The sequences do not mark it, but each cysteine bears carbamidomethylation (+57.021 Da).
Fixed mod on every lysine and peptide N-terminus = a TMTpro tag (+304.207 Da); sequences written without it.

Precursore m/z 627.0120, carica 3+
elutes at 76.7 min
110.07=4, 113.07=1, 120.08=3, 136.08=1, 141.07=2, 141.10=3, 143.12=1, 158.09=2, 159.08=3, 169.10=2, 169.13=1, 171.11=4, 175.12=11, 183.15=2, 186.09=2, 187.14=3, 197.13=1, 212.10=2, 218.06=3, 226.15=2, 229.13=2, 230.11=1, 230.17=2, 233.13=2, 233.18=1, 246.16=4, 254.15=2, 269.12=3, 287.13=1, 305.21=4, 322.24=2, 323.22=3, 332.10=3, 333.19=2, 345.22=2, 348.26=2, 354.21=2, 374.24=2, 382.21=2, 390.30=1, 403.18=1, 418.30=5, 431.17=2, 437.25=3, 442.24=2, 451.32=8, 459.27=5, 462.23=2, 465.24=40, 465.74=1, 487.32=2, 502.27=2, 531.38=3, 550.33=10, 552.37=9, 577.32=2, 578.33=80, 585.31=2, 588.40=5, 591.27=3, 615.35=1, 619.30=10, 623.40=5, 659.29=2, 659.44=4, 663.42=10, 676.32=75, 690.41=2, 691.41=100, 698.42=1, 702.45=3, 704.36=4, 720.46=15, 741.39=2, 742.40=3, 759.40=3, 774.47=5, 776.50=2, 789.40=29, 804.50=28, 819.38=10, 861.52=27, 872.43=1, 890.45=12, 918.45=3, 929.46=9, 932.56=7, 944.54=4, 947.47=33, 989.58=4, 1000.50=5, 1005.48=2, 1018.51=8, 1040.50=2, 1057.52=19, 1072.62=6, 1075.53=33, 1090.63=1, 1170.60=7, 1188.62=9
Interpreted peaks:
175.12  y1
246.16  y2
345.22  y3
459.27  y4
619.30  y5
676.32  y6
789.40  y7
890.45  y8
947.47  y9
1018.51  y10
1075.53  y11
1188.62  y12
465.24  b1
578.33  b2
691.41  b3
804.50  b4
861.52  b5
932.56  b6
989.58  b7
1090.63  b8
158.09  y1-NH3
229.13  y2-NH3
442.24  y4-NH3
659.29  y6-NH3
872.43  y8-H2O
929.46  y9-H2O
1000.50  y10-H2O
1057.52  y11-H2O
1170.60  y12-H2O
1072.62  b8-H2O
437.25  a1
550.33  a2
663.42  a3
776.50  a4
141.07  GT-H2O internal
143.12  LG-CO internal
159.08  GT internal
171.11  LG internal
186.09  GAG internal
212.10  AGT-H2O internal
218.06  GC internal
230.11  AGT internal
287.13  GAGT internal
332.10  GCN internal
431.17  GCNV internal
305.21  whole tag
Putative peptide: CLLLGAGTLGCNVAR (0.99)
Modified residues: only the fixed ones
Monoisotopic mass: 1878.0140 Da
Explained intensity: 79%
Protein's organism: Rattus norvegicus
Observed mass: 1878.014 Da

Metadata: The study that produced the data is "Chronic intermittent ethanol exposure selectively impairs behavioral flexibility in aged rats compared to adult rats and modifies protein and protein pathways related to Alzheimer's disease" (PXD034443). Material from Rattus norvegicus was analysed. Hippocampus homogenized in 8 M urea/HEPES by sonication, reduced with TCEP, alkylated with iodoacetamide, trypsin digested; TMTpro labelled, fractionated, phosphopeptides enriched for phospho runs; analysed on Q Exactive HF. Experimental condition: material: hippocampus; time: aged (70 weeks old at start); tmt mix: ethanol gavage and water gavage rats; fraction: 19. The digestion used trypsin. The mass spectrometer was Q Exactive HF.